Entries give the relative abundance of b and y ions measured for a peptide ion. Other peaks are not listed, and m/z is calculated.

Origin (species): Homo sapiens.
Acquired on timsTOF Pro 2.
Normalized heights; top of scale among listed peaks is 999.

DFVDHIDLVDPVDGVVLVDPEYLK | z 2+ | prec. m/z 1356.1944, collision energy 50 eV
649.356 632 y_5
842.368 449 b_7
1169.547 999 b_10
1231.693 224 y_11
1346.720 938 y_12
1480.695 469 b_13
1542.841 714 y_14

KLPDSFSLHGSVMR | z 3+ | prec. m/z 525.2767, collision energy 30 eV
343.674 628 y_6++
492.260 309 y_4
549.281 999 y_5
560.782 330 y_10++
618.296 463 y_11++
666.822 505 y_12++
686.340 103 y_6
688.366 124 b_6
799.424 391 y_7
886.456 227 y_8
1120.557 258 y_10
1332.636 113 y_12

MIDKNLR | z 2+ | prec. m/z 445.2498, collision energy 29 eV
288.203 179 y_2
360.159 167 b_3
402.246 115 y_3
530.341 637 y_4
645.368 999 y_5
715.381 40 b_6
758.452 354 y_6

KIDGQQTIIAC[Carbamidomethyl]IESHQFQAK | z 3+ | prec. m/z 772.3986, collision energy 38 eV
242.186 282 b_2
335.680 167 b_6++
346.208 239 y_3
357.213 731 b_3
379.701 167 y_6++
386.203 478 b_7++
414.235 210 b_4
423.217 392 y_7++
442.745 640 b_8++
487.738 258 y_8++
493.277 57 y_4
499.287 48 b_9++
534.806 411 b_10++
542.293 105 b_5
544.280 191 y_9++
614.821 143 b_11++
621.336 693 y_5
624.296 559 y_10++
659.814 621 y_11++
670.352 626 b_6
671.363 105 b_12++
716.356 215 y_12++
758.394 540 y_6
771.400 483 b_7
772.898 531 y_13++
779.401 110 b_14++
823.422 311 y_14++
845.426 249 y_7
847.930 253 b_15++
884.484 999 b_8
887.451 416 y_15++
911.959 139 b_16++
974.469 325 y_8
979.991 57 y_17++
985.494 215 b_17++
997.568 48 b_9
1037.505 148 y_18++
1049.523 205 b_18++
1068.605 397 b_10
1085.042 201 b_19++
1087.553 621 y_9
1094.047 48 y_19++
1228.635 258 b_11
1247.584 535 y_10
1318.621 416 y_11
1341.719 210 b_12
1431.705 636 y_12
1470.762 201 b_13
1544.789 53 y_13
1645.837 48 y_14

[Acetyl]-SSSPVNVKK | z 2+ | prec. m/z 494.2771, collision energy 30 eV
275.208 118 y_2
304.114 55 b_3
374.276 173 y_3
401.167 134 b_4
488.319 366 y_4
500.235 90 b_5
587.388 250 y_5
614.278 72 b_6
684.440 999 y_6
713.346 82 b_7
771.472 242 y_7
858.504 62 y_8

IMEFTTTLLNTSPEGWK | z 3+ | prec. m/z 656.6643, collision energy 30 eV
308.658 944 y_5++
616.309 780 y_5
703.341 342 y_6
804.389 575 y_7
918.432 315 y_8
937.470 999 b_8
1031.516 588 y_9

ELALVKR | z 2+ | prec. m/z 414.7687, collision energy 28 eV
303.214 999 y_2
314.171 329 b_3
402.282 671 y_3
515.366 712 y_4
586.404 410 y_5
699.488 342 y_6

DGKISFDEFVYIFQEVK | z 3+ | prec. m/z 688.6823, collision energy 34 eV
246.181 574 y_2
414.235 542 b_4
446.706 468 b_8++
501.267 128 b_5
503.282 839 y_4
520.240 903 b_9++
650.351 999 y_5
651.342 393 y_10++
763.362 351 b_7
763.435 436 y_6
892.405 446 b_8
926.498 128 y_7
1025.567 244 y_8
1039.473 882 b_9
1138.542 733 b_10
1172.635 255 y_9
1414.689 425 b_12

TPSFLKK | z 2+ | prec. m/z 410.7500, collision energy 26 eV
388.292 336 y_3
433.208 318 b_4
535.360 254 y_4
622.392 999 y_5
719.445 236 y_6

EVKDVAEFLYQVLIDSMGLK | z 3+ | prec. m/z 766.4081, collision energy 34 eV
459.732 894 b_8++
516.274 999 b_9++
535.291 263 y_5
571.309 605 b_5
650.318 670 y_6
711.369 289 b_12++
763.402 329 y_7
771.388 959 b_7
876.486 315 y_8
918.457 131 b_8
975.554 145 y_9
1031.541 131 b_9
1103.613 131 y_10
1194.604 368 b_10
1266.676 342 y_11
1322.663 131 b_11